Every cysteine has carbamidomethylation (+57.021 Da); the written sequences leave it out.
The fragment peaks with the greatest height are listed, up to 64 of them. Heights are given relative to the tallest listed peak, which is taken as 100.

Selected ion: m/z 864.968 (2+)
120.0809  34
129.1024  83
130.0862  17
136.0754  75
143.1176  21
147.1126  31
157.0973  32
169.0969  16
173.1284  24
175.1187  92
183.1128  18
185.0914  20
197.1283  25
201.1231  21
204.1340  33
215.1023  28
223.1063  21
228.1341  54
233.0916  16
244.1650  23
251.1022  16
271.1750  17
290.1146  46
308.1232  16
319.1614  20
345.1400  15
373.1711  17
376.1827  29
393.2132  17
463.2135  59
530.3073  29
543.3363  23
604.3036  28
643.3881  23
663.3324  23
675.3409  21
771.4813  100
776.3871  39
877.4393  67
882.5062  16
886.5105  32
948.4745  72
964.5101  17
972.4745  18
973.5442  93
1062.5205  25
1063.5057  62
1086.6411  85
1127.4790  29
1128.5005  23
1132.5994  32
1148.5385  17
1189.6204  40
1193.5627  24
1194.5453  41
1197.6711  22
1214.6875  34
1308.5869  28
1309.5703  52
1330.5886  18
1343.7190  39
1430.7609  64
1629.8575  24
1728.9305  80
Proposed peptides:
1. VGAASEQLSDKLNQLR	confident
Molecular formula: C72H125N23O26
Intensity explained: 37%
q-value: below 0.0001
From protein: Reticulon-like protein (G4VNM5)
Protein's organism: Schistosoma mansoni
Neutral mass: 1727.921 Da
Order taken from the database: Q7-L8, N13-L15
Ions assigned: a2 129.10, b2 157.10, y1 175.12, b3 228.13, y2-NH3 271.18, int. SEQ 345.14, y4 530.31, y5 643.39, y6 771.48, y7 886.51, y8 973.54, y10-NH3 1197.67, y10 1214.69, y11 1343.72, y12 1430.76, y15 1629.86, precursor 1728.93

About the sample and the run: Sampled organism(s): Schistosoma mansoni. Experimental condition: material: male posterior third (back end); time: adult, 45 days after mouse infection; sex: male. Protein digestion was performed with trypsin.